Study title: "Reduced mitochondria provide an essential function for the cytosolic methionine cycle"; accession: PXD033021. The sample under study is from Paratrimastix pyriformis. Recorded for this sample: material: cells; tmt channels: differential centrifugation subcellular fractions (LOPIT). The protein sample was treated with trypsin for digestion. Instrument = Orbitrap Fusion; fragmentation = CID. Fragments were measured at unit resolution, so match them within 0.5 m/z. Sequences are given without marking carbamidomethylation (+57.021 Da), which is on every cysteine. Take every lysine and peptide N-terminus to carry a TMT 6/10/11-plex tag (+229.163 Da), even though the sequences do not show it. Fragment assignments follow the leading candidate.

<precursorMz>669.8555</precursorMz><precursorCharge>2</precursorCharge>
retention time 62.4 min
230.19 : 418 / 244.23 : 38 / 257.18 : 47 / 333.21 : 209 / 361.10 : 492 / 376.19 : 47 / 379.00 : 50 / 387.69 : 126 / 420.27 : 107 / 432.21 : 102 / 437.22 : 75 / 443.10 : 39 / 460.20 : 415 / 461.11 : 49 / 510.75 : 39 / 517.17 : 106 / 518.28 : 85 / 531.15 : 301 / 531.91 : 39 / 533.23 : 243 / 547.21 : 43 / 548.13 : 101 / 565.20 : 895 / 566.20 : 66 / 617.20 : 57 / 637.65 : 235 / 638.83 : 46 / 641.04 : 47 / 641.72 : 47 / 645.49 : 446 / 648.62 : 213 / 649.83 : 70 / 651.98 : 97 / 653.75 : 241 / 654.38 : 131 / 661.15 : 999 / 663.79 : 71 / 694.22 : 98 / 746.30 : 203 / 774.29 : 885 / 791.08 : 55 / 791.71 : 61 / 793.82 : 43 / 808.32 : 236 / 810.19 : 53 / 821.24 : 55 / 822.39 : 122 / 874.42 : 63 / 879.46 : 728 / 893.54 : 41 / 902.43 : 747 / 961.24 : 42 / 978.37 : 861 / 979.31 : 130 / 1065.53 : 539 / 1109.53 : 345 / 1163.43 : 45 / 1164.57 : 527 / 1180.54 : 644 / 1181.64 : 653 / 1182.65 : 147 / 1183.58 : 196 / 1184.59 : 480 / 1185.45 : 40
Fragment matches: y3 at 437.22 | y4 at 565.20 | y5 at 694.22 | y6 at 808.32 | y7 at 879.46 | y8 at 978.37 | b1 at 361.10 | b2 at 460.20 | b3 at 531.15 | b5 at 774.29 | b6 at 902.43 | b7 at 1065.53 | b8 at 1164.57 | y2-NH3 at 257.18 | y4-H2O at 547.21 | y4-NH3 at 548.13 | a1 at 333.21 | a2 at 432.21 | a4 at 617.20 | a5 at 746.30 | a6 at 874.42 | precursor-H2O²⁺ at 661.15 | b2+i at 461.11 | y4+i at 566.20 | y8+i at 979.31
First choice: MVANEQYVR
Conf.: firm
Alternatives: none in contention
Mods: only the fixed ones
Error: -0.0 ppm
Matched intensity: 60%
Protein match: Phospholipase B-like (PAPYR_2975, A0ABQ8UNI6)
Protein positions: 119-127
Organism: Paratrimastix pyriformis
Observed mass: 1337.696 Da
Specificity: one end was not made by the enzyme
Order not shown by the fragments: none